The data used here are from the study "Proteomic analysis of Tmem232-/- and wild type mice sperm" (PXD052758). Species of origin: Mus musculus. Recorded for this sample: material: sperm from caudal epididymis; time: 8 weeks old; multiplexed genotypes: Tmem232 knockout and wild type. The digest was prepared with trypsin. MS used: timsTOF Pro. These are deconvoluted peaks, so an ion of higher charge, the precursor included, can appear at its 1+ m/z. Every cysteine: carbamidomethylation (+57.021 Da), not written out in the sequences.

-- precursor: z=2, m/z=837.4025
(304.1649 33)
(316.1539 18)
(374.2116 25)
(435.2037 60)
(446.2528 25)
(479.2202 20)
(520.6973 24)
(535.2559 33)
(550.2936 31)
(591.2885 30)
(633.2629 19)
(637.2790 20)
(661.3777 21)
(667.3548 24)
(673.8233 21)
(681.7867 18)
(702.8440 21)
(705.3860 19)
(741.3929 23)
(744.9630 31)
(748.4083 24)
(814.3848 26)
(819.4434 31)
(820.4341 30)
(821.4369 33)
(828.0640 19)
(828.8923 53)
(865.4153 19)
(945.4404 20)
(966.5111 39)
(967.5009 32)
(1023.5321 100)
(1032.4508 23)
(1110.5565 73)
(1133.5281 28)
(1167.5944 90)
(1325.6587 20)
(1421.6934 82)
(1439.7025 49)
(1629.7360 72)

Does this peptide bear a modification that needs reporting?
No reportable modification.

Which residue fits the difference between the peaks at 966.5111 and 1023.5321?
The separation is 57.0210, consistent with glycine (G) at residue mass 57.0215.

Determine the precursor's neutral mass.
Take the m/z, subtract 1.00728, multiply what remains by 2, and you get 1672.790 Da.

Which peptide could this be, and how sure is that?
SFGGGTGSGFASLLMER
Probability: 99%

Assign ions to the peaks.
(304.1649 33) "y2"
(316.1539 18) "?"
(374.2116 25) "?"
(435.2037 60) "y3"
(446.2528 25) "?"
(479.2202 20) "?"
(520.6973 24) "?"
(535.2559 33) "?"
(550.2936 31) "?"
(591.2885 30) "?"
(633.2629 19) "b8-H2O"
(637.2790 20) "?"
(661.3777 21) "y5"
(667.3548 24) "?"
(673.8233 21) "?"
(681.7867 18) "?"
(702.8440 21) "?"
(705.3860 19) "?"
(741.3929 23) "?"
(744.9630 31) "?"
(748.4083 24) "y6"
(814.3848 26) "?"
(819.4434 31) "y7"
(820.4341 30) "?"
(821.4369 33) "?"
(828.0640 19) "?"
(828.8923 53) "p-NH3(2+)"
(865.4153 19) "?"
(945.4404 20) "?"
(966.5111 39) "y8"
(967.5009 32) "?"
(1023.5321 100) "y9"
(1032.4508 23) "?"
(1110.5565 73) "y10"
(1133.5281 28) "?"
(1167.5944 90) "y11"
(1325.6587 20) "y13"
(1421.6934 82) "y15-H2O"
(1439.7025 49) "y15"
(1629.7360 72) "?"